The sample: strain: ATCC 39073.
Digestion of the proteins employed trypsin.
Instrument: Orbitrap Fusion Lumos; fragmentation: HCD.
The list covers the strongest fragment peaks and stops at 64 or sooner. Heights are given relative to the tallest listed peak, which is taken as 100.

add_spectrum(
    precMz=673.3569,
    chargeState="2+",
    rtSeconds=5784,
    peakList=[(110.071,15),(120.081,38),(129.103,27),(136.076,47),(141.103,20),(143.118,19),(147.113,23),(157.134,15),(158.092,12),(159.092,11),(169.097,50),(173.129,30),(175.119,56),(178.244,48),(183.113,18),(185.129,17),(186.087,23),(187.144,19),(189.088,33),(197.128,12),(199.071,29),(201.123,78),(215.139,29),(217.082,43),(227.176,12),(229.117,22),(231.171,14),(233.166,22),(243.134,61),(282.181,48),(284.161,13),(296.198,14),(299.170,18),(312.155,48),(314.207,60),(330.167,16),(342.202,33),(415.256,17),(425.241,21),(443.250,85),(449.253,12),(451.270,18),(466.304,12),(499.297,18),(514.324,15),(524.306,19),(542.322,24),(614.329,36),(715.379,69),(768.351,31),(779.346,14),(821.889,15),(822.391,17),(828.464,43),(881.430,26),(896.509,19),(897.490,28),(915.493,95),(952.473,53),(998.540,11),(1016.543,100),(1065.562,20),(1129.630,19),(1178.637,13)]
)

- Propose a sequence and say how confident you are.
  {"DTLTSLTYYIR": "confident"}

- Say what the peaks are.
  136.076 → imm Y
158.092 → y1-17
175.119 → y1
189.088 → a2
199.071 → b2-18
217.082 → b2
312.155 → b3-18
330.167 → b3
415.256 → internal LTSL
451.270 → y3
614.329 → y4
715.379 → y5
828.464 → y6
897.490 → y7-18
915.493 → y7
998.540 → y8-18
1016.543 → y8
1129.630 → y9

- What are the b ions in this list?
  b2 and b3.

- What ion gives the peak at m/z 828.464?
  The peak at m/z 828.464 belongs to y6, i.e. the last 6 residues (LTYYIR), charge 1+.

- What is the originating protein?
  Trans-hexaprenyltranstransferase (Moth_1252, Q2RJ23), residues 308 to 318 (shared; other genes: 2).

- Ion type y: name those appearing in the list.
  y1, y3, y4, y5, y6, y7, y8 and y9.